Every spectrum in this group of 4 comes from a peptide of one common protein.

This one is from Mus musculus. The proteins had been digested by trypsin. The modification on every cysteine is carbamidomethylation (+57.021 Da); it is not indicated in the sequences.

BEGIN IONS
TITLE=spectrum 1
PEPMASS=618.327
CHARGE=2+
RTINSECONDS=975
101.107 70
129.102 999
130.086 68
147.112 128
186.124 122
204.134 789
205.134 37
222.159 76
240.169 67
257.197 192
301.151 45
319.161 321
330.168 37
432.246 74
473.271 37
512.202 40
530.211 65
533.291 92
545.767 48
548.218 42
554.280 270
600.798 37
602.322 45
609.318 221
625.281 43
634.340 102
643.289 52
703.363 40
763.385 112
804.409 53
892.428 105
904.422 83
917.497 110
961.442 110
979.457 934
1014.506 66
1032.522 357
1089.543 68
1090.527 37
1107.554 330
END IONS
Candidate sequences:
- KKSEETTIDGK, 0.99
Fragment assignments:
m/z 101.107: a1
m/z 129.102: y1-H2O
m/z 130.086: y1-NH3
m/z 147.112: y1
m/z 186.124: y2-H2O
m/z 204.134: y2
m/z 240.169: b2-NH3
m/z 257.197: b2
m/z 301.151: y3-H2O
m/z 319.161: y3
m/z 330.168: internal TID
m/z 432.246: y4
m/z 473.271: b4
m/z 533.291: y5
m/z 545.767: y10-NH3++
m/z 554.280: y10++
m/z 609.318: prec-H2O++
m/z 634.340: y6
m/z 703.363: b6
m/z 763.385: y7
m/z 804.409: b7
m/z 892.428: y8
m/z 917.497: b8
m/z 961.442: y9-H2O
m/z 979.457: y9
m/z 1014.506: b9-H2O
m/z 1032.522: b9
m/z 1089.543: b10
m/z 1090.527: y10-NH3
m/z 1107.554: y10

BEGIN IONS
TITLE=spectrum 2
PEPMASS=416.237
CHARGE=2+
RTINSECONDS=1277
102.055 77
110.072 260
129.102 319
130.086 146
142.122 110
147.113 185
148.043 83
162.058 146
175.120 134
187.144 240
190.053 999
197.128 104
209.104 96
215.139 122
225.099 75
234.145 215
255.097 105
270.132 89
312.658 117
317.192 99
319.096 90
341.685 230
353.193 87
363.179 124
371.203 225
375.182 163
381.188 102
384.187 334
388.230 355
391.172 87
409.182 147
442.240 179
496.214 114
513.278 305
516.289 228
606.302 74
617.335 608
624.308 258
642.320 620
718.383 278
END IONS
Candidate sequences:
- LTTQAAAR, 0.99
Fragment assignments:
m/z 175.120: y1
m/z 187.144: a2
m/z 197.128: b2-H2O
m/z 215.139: b2
m/z 317.192: y3
m/z 371.203: y4-NH3
m/z 388.230: y4
m/z 516.289: y5
m/z 617.335: y6
m/z 718.383: y7

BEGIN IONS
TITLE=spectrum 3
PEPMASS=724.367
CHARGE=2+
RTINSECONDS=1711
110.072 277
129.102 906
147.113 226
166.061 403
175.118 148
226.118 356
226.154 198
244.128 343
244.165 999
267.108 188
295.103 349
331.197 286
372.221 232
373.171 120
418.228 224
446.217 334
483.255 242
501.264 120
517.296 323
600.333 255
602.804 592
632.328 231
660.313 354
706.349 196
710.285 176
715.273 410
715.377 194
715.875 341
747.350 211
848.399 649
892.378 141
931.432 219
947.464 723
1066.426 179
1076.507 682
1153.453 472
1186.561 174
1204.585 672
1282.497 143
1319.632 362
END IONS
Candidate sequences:
- KDKEVTDDVSSPK, 0.99
Fragment assignments:
m/z 129.102: y1-H2O
m/z 147.113: y1
m/z 226.118: b2-H2O
m/z 226.154: y2-H2O
m/z 244.128: b2
m/z 244.165: y2
m/z 331.197: y3
m/z 372.221: b3
m/z 373.171: internal DKE
m/z 418.228: y4
m/z 483.255: b4-H2O
m/z 501.264: b4
m/z 517.296: y5
m/z 600.333: b5
m/z 602.804: y11++
m/z 632.328: y6
m/z 660.313: y12++
m/z 747.350: y7
m/z 848.399: y8
m/z 931.432: b8
m/z 947.464: y9
m/z 1076.507: y10
m/z 1186.561: b11-H2O
m/z 1319.632: y12

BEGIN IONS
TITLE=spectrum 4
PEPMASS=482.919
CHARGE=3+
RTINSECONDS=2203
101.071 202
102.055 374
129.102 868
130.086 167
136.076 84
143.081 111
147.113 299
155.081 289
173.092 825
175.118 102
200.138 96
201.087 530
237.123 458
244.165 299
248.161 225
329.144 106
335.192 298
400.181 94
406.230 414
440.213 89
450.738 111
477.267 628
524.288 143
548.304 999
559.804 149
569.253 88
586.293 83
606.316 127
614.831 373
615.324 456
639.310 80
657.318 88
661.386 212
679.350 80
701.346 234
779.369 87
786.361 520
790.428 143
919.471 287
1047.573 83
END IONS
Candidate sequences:
- AEQAKEEIAAASTK, 0.99
Fragment assignments:
m/z 101.071: imm(Q)
m/z 102.055: imm(E)
m/z 129.102: y1-H2O
m/z 130.086: y1-NH3
m/z 143.081: internal AA
m/z 147.113: y1
m/z 173.092: a2
m/z 200.138: internal AK
m/z 201.087: b2
m/z 248.161: y2
m/z 329.144: b3
m/z 335.192: y3
m/z 400.181: b4
m/z 406.230: y4
m/z 477.267: y5
m/z 524.288: y10++
m/z 548.304: y6
m/z 559.804: y11++
m/z 614.831: y12-H2O++
m/z 615.324: y12-NH3++
m/z 639.310: b6-H2O
m/z 657.318: b6
m/z 661.386: y7
m/z 679.350: y13-H2O++
m/z 786.361: b7
m/z 790.428: y8
m/z 919.471: y9
m/z 1047.573: y10

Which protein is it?
Triadin (Trdn, E9Q9K5).

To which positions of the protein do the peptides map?
KKSEETTIDGK (333-343), LTTQAAAR (360-367), AEQAKEEIAAASTK (420-433), KDKEVTDDVSSPK (632-644).

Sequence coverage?
The covered part amounts to 46 of 693 residues (7%).